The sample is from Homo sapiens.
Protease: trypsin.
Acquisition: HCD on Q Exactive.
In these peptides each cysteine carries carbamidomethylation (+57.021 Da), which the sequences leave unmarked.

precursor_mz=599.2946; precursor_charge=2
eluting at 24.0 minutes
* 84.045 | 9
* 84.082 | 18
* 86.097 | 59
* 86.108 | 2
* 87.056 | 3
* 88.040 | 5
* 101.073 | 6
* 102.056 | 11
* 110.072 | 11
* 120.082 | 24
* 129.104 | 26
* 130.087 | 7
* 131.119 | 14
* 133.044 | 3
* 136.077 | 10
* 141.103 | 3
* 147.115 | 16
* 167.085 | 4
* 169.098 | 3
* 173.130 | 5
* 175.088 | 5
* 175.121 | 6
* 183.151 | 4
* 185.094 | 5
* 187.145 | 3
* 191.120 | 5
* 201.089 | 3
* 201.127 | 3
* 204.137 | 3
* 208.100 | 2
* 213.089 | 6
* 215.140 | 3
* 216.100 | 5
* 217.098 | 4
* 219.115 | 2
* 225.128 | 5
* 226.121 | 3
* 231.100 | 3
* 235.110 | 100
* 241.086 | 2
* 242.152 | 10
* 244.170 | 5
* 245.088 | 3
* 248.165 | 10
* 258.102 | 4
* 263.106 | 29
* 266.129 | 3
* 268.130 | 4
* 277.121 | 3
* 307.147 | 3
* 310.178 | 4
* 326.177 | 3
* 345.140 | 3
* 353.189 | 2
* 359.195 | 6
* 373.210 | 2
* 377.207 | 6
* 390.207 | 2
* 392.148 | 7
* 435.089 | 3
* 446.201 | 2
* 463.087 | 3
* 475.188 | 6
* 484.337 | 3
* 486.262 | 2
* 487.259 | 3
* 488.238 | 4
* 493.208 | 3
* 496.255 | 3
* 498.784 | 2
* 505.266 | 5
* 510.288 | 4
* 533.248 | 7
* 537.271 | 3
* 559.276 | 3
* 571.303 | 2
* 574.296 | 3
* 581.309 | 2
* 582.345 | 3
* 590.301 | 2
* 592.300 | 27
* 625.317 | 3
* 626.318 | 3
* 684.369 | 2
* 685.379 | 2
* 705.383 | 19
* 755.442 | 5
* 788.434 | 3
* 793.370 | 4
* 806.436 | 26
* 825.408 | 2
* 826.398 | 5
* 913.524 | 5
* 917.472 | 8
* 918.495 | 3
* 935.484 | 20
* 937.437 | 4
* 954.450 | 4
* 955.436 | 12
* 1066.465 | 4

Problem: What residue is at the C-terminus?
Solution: Lysine, symbol K.

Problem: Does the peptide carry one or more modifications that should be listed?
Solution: None.

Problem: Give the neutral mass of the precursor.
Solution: 1196.575 Da, obtained as 2 × (m/z − 1.00728).

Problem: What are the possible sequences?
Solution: DFETLSQETK - almost certain, 99%

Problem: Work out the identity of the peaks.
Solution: 84.045 (immonium E-H2O), 84.082 (immonium K-NH3), 86.097 (immonium L/I), 88.040 (a1), 101.073 (immonium Q), 102.056 (immonium E), 120.082 (immonium F), 129.104 (y1-H2O), 130.087 (y1-NH3), 147.115 (y1), 173.130 (LS-CO internal), 187.145 (TL-CO internal), 201.127 (LS internal), 213.089 (ET-H2O internal), 215.140 (TL internal), 216.100 (SQ internal), 231.100 (ET internal), 235.110 (a2), 248.165 (y2), 263.106 (b2), 277.121 (FE internal), 359.195 (y3-H2O), 377.207 (y3), 392.148 (b3), 475.188 (b4-H2O), 487.259 (y4-H2O), 488.238 (y4-NH3), 505.266 (y4), 574.296 (y5-H2O), 592.300 (y5), 705.383 (y6), 788.434 (y7-H2O), 806.436 (y7), 917.472 (y8-H2O), 935.484 (y8)

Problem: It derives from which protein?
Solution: Early endosome antigen 1 (EEA1, Q15075), residues 815 to 824.

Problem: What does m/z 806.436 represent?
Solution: For m/z 806.436, the assignment is y7: the last 7 residues (TLSQETK), charge 1+.